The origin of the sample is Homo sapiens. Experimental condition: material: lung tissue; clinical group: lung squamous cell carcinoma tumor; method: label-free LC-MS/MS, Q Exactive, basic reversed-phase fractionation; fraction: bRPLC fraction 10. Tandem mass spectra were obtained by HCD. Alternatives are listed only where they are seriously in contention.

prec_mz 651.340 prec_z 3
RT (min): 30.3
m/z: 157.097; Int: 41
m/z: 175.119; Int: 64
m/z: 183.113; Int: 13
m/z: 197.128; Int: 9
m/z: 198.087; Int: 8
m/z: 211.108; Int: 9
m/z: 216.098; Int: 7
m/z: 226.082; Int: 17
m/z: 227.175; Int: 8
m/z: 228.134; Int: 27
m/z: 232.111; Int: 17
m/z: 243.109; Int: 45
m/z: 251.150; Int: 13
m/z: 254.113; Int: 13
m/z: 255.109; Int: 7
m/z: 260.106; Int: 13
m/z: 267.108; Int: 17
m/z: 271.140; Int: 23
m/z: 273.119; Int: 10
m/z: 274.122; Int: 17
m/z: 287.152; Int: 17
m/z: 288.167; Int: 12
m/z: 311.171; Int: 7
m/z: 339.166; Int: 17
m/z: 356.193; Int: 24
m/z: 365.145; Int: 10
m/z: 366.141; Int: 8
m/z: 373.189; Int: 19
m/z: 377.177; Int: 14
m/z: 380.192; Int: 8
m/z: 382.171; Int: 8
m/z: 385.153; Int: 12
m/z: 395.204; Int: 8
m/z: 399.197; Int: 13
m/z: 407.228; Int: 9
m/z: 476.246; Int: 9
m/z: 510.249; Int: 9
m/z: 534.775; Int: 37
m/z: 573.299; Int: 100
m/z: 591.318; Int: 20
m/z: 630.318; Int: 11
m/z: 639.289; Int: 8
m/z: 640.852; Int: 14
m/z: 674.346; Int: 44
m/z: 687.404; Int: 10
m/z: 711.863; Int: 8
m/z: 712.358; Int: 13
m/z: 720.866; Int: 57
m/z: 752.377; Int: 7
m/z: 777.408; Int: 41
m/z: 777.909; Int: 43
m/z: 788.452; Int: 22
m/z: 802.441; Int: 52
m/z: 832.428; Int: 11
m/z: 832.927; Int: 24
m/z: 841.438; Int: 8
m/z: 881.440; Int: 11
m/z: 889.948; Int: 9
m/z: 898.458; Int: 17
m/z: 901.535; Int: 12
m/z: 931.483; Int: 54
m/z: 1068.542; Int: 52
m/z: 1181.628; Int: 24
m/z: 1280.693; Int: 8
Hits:
#1 [+43.0058]-LNQLC[+57.0215]VLHEKTPVSDR: 0.99
Monoisotopic mass: 1950.9945 Da
Bonds covered: 14 of 15
Organism: Homo sapiens
Precursor neutral mass: 1950.998 Da
Peak labels: 157.097 -> b1+ | 175.119 -> y1+ | 197.128 -> internal-PV | 232.111 -> internal-C[+57.0215]V-CO | 243.109 -> internal-NQ | 251.150 -> internal-LH | 254.113 -> b2-NH3+ | 260.106 -> internal-C[+57.0215]V | 267.108 -> internal-HE | 271.140 -> b2+ | 273.119 -> y2-NH3+ | 274.122 -> internal-LC[+57.0215] | 287.152 -> y5++ | 356.193 -> internal-NQL | 373.189 -> internal-LC[+57.0215]V | 377.177 -> y3+ | 380.192 -> internal-LHE | 382.171 -> b3-NH3+ | 395.204 -> internal-HEK | 399.197 -> b3+ | 476.246 -> y4+ | 510.249 -> internal-C[+57.0215]VLH | 534.775 -> y9++ | 573.299 -> y5+ | 591.318 -> y10++ | 640.852 -> y11++ | 674.346 -> y6+ | 711.863 -> y12-H2O++ | 712.358 -> y12-NH3++ | 720.866 -> y12++ | 777.408 -> y13++ | 777.909 -> y13++ isotope | 802.441 -> y7+ | 832.428 -> y14-H2O++ | 832.927 -> y14-NH3++ | 841.438 -> y14++ | 889.948 -> y15-NH3++ | 898.458 -> y15++ | 931.483 -> y8+ | 1068.542 -> y9+ | 1181.628 -> y10+ | 1280.693 -> y11+